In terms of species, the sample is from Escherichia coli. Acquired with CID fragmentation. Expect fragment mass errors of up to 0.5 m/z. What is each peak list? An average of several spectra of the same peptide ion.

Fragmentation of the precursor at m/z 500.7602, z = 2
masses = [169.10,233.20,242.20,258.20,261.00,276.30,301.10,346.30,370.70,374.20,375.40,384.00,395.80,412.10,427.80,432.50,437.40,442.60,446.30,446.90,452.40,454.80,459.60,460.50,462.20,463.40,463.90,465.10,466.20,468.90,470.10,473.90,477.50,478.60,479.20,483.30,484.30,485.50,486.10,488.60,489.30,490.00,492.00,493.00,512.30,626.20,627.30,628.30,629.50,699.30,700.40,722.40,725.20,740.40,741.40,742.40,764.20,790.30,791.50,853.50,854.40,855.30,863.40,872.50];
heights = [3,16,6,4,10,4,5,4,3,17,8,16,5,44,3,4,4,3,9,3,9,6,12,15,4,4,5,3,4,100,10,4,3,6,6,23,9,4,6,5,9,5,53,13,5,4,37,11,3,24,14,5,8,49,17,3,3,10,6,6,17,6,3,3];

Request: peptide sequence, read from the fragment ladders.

Precursor m/z 500.7602 at 2+ works out to 999.506 Da neutral mass.

y ions in order from the C-terminus, measured from water plus a proton (19.018):
y 512.30: +493.28 = residues left unassigned
y 627.30: +115.00 = D
y 740.40: +113.10 = L/I
y 853.50: +113.10 = L/I
Mass difference, last y ion to MH+: 147.01 = a mass that would fit F, or M(+15.99)

The b series goes from the N-terminus, and its starting value is a proton (1.007):
b2 261.00: +259.99 = a gap, perhaps E + M, or F + L/I, or L/I + M(+15.99), or P + Y
b3 374.20: +113.20 = L/I
b4 489.30: +115.10 = D
b5 626.20: +136.90 = H
b7 854.40: +228.20 = a gap, perhaps D + L/I, or E + V, or M + P, or N + N
Between the last b ion and the whole peptide (MH+ - H2O): 128.10 = K/Q

Result: [147.01]LLDH[228.20](K/Q), incomplete where a mass is shown. Each L may be isoleucine.

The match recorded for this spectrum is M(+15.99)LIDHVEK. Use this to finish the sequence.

Gap 147.01 -> M(+15.99) (147.035)
Gap 228.20 -> VE (228.111)
The peptide's calculated mass is 999.506 Da.

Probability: 99%
Fragment matches: y4 at 512.30 | y5 +D at 627.30 | y6 +I at 740.40 | y6^2 at 370.70 | y7 +L at 853.50 | b2 +M(+15.99)L at 261.00 | b3 +I at 374.20 | b4 +D at 489.30 | b5 +H at 626.20 | b7 +VE at 854.40 | y2-H2O at 258.20 | y6-H2O at 722.40 | a2 at 233.20 | a3 at 346.30 | p-H2O^2 at 492.00 | y5+i at 628.30 | y6+i at 741.40 | b7+i at 855.30